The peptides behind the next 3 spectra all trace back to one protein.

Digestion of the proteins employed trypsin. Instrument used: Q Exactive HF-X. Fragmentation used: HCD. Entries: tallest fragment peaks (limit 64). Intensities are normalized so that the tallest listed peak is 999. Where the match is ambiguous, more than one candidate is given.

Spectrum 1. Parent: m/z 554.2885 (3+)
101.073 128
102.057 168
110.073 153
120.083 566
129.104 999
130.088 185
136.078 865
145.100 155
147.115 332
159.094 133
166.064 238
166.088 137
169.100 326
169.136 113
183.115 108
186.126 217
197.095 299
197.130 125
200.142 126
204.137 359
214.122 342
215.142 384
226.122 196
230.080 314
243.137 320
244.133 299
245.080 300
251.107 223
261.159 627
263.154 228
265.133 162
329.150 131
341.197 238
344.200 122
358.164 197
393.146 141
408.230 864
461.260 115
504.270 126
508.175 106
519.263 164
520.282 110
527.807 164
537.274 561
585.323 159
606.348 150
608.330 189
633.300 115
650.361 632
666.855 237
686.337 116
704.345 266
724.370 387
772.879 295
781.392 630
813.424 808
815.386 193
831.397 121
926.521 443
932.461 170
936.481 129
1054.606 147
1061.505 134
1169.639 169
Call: VNDYDKLYLEFGGK [near certain]
Fragment annotation:
101.073 128 unassigned
102.057 168 E immonium
110.073 153 unassigned
120.083 566 F immonium
129.104 999 y1-H2O
130.088 185 y1-NH3
136.078 865 Y immonium
145.100 155 unassigned
147.115 332 y1
159.094 133 unassigned
166.064 238 unassigned
166.088 137 unassigned
169.100 326 unassigned
169.136 113 unassigned
183.115 108 unassigned
186.126 217 a2
197.095 299 b2-NH3
197.130 125 unassigned
200.142 126 unassigned
204.137 359 y2
214.122 342 b2
215.142 384 unassigned
226.122 196 unassigned
230.080 314 internal ND
243.137 320 unassigned
244.133 299 y3-NH3
245.080 300 unassigned
251.107 223 unassigned
261.159 627 y3
263.154 228 unassigned
265.133 162 unassigned
329.150 131 b3
341.197 238 unassigned
344.200 122 unassigned
358.164 197 unassigned
393.146 141 internal NDY
408.230 864 y4
461.260 115 unassigned
504.270 126 unassigned
508.175 106 internal NDYD
519.263 164 y5-H2O
520.282 110 internal YDKL
527.807 164 y9^2
537.274 561 y5
585.323 159 y10^2
606.348 150 unassigned
608.330 189 unassigned
633.300 115 unassigned
650.361 632 y6
666.855 237 y11^2
686.337 116 unassigned
704.345 266 unassigned
724.370 387 y12^2
772.879 295 y13-NH3^2
781.392 630 y13^2
813.424 808 y7
815.386 193 unassigned
831.397 121 b7-NH3
926.521 443 unassigned
932.461 170 unassigned
936.481 129 unassigned
1054.606 147 y9
1061.505 134 unassigned
1169.639 169 y10
Further peaks fit a co-eluting peptide: IEDELEDLAEYHGK, 3+, precursor 554.27. Ions: 243.14 (b2) | 341.20 (y3) | 358.16 (b3) | 704.35 (y6) | 932.46 (y8) | 1061.51 (y9)

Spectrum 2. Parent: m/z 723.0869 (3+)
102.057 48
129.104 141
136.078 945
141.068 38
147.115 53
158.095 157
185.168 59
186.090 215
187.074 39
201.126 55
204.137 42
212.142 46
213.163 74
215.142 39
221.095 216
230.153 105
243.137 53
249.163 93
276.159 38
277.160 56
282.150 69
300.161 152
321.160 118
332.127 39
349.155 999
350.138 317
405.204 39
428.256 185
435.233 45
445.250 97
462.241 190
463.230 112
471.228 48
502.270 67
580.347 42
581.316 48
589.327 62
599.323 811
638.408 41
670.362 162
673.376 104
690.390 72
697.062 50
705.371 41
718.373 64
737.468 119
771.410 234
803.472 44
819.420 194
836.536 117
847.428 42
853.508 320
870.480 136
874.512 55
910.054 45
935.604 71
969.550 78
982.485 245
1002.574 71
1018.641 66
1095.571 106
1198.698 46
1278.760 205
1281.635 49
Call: NAYIPTTKPIVVVTAPGPGSGK [near certain]
Fragment annotation:
102.057 48 unassigned
129.104 141 y1-H2O
136.078 945 Y immonium
141.068 38 unassigned
147.115 53 y1
158.095 157 a2
185.168 59 internal IV-CO
186.090 215 b2
187.074 39 unassigned
201.126 55 internal VT
204.137 42 y2
212.142 46 internal TK-H2O
213.163 74 internal IV
215.142 39 unassigned
221.095 216 unassigned
230.153 105 internal TK
243.137 53 unassigned
249.163 93 internal YI-CO
276.159 38 unassigned
277.160 56 internal YI
282.150 69 internal PTT-H2O
300.161 152 internal PTT
321.160 118 a3
332.127 39 b3-NH3
349.155 999 b3
350.138 317 unassigned
405.204 39 unassigned
428.256 185 internal PTTK
435.233 45 unassigned
445.250 97 b8^2
462.241 190 b4
463.230 112 unassigned
471.228 48 unassigned
502.270 67 y6
580.347 42 unassigned
581.316 48 y7-H2O
589.327 62 unassigned
599.323 811 y7
638.408 41 unassigned
670.362 162 y8
673.376 104 unassigned
690.390 72 unassigned
697.062 50 unassigned
705.371 41 unassigned
718.373 64 unassigned
737.468 119 unassigned
771.410 234 y9
803.472 44 unassigned
819.420 194 unassigned
836.536 117 unassigned
847.428 42 unassigned
853.508 320 y18^2
870.480 136 y10
874.512 55 unassigned
910.054 45 y19^2
935.604 71 unassigned
969.550 78 y11
982.485 245 unassigned
1002.574 71 unassigned
1018.641 66 unassigned
1095.571 106 unassigned
1198.698 46 b11
1278.760 205 y14
1281.635 49 unassigned

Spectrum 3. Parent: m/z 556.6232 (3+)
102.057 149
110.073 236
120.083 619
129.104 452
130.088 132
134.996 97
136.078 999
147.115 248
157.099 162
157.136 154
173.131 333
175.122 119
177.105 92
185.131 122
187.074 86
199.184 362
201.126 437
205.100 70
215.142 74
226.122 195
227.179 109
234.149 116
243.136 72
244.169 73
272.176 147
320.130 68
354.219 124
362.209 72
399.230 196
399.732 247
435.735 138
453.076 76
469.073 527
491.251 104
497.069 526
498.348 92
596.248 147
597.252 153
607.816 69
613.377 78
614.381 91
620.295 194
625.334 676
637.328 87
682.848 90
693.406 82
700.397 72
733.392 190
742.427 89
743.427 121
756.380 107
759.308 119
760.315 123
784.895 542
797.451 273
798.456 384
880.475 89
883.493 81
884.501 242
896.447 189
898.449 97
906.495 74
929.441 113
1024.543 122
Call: VGFDPQKYIEEQSK [near certain]
Fragment annotation:
102.057 149 E immonium
110.073 236 unassigned
120.083 619 F immonium
129.104 452 a2
130.088 132 y1-NH3
134.996 97 unassigned
136.078 999 Y immonium
147.115 248 y1
157.099 162 b2
157.136 154 unassigned
173.131 333 unassigned
175.122 119 unassigned
177.105 92 unassigned
185.131 122 unassigned
187.074 86 unassigned
199.184 362 unassigned
201.126 437 unassigned
205.100 70 unassigned
215.142 74 unassigned
226.122 195 unassigned
227.179 109 unassigned
234.149 116 y2
243.136 72 unassigned
244.169 73 unassigned
272.176 147 unassigned
320.130 68 internal GFD
354.219 124 internal PQK
362.209 72 y3
399.230 196 unassigned
399.732 247 unassigned
435.735 138 unassigned
453.076 76 unassigned
469.073 527 unassigned
491.251 104 y4
497.069 526 unassigned
498.348 92 unassigned
596.248 147 unassigned
597.252 153 unassigned
607.816 69 unassigned
613.377 78 unassigned
614.381 91 unassigned
620.295 194 y5
625.334 676 y10^2
637.328 87 unassigned
682.848 90 y11^2
693.406 82 unassigned
700.397 72 unassigned
733.392 190 unassigned
742.427 89 unassigned
743.427 121 unassigned
756.380 107 y12^2
759.308 119 unassigned
760.315 123 unassigned
784.895 542 y13^2
797.451 273 unassigned
798.456 384 unassigned
880.475 89 unassigned
883.493 81 unassigned
884.501 242 unassigned
896.447 189 y7
898.449 97 unassigned
906.495 74 unassigned
929.441 113 unassigned
1024.543 122 y8

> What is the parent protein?
DUF1846 domain-containing protein (BTBSAS_50129, A0A1D2LNM7, Brochothrix thermosphacta).

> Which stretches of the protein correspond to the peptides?
VGFDPQKYIEEQSK (4-17), VNDYDKLYLEFGGK (23-36), NAYIPTTKPIVVVTAPGPGSGK (161-182).

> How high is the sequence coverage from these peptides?
They cover 50 of 502 residues (10%).